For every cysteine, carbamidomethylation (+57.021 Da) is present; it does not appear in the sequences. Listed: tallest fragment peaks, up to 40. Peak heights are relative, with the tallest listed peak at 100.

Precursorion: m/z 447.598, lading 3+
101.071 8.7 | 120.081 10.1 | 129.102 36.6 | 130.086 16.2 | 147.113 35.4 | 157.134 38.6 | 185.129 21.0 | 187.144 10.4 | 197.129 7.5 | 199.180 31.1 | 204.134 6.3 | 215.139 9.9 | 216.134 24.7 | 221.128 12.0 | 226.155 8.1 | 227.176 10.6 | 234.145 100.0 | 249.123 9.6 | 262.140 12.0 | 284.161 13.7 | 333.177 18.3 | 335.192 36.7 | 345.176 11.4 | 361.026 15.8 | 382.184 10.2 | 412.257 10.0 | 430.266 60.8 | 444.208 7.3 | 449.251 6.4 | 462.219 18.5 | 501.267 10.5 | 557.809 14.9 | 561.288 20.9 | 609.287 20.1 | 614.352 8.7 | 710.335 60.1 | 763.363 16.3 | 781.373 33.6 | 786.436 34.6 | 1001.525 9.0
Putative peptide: ILISQPKPTSEK, probability 0.90; alternatively ILISQPKPTESK, probability 0.05
The peaks leave doubt about the order of one residue pair.
PTMs: none; Chemical formula: C60H105N15O19; Intensity explained: 29%; Bonds covered: 6 of 11; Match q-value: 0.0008; Protein: Uroporphyrinogen-III synthase (hemD, D8DT34); Location: 5-16; Taxon: Segatella baroniae; Neutral mass: 1339.772 Da; Order taken from the database: S4-Q5, P6-K7, P8-E11
Ion assignments (top candidate):
ion	m/z
imm(Q)	101.071
y1-H2O	129.102
y1-NH3	130.086
y1	147.113
a2	199.180
b2	227.176
y3-H2O	345.176
y9(2+)	501.267
y10(2+)	557.809
y5	561.288
y11(2+)	614.352
y7	786.436
y9	1001.525

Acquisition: Species: Segatella baroniae B14. The sample: strain: B14; material: cells; medium: M2-B. The digesting enzyme was trypsin. Note that the data were acquired on Q Exactive HF with HCD fragmentation.